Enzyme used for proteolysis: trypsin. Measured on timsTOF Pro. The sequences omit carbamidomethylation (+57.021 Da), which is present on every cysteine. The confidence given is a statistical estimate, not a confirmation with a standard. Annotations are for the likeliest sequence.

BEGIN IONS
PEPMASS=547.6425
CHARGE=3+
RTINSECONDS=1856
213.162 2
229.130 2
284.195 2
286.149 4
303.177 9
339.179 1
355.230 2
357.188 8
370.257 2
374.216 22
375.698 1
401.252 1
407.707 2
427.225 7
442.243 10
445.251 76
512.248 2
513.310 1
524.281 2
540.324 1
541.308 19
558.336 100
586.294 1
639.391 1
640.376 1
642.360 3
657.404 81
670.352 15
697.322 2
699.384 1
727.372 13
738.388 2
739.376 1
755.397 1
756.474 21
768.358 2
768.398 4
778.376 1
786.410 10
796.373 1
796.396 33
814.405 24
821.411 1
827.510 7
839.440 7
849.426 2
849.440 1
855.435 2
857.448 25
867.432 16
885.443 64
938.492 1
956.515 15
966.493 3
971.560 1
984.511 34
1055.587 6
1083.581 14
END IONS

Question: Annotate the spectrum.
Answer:
303.177	y3
374.216	y4
445.251	y5
558.336	y6
657.404	y7
756.474	y8
827.510	y9
971.560	y11
442.243	b4
541.308	b5
670.352	b6
727.372	b7
814.405	b8
407.707	b8^2
885.443	b9
984.511	b10
1083.581	b11
229.130	y2-17
286.149	y3-17
357.188	y4-17
640.376	y7-17
524.281	b5-17
796.396	b8-18
867.432	b9-18
966.493	b10-18
642.360	a6
786.410	a8
857.448	a9
956.515	a10
1055.587	a11
213.162	internal VL
284.195	internal VLA

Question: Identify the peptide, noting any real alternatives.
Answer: LRGDVEGSAVVLAAGAR
Match probability: 99%
Close rivals: nothing close

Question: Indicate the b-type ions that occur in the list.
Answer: b4, b5, b6, b7, b8, b9, b10 and b11.

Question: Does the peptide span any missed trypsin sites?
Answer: After R2; 1 in total.

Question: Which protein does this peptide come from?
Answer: Long-chain fatty acid transport protein (CCNA_02179, A0A0H3CA13), residues 413 to 429.

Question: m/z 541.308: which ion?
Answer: m/z 541.308 corresponds to b5, i.e. the first 5 residues (LRGDV), charge 1+.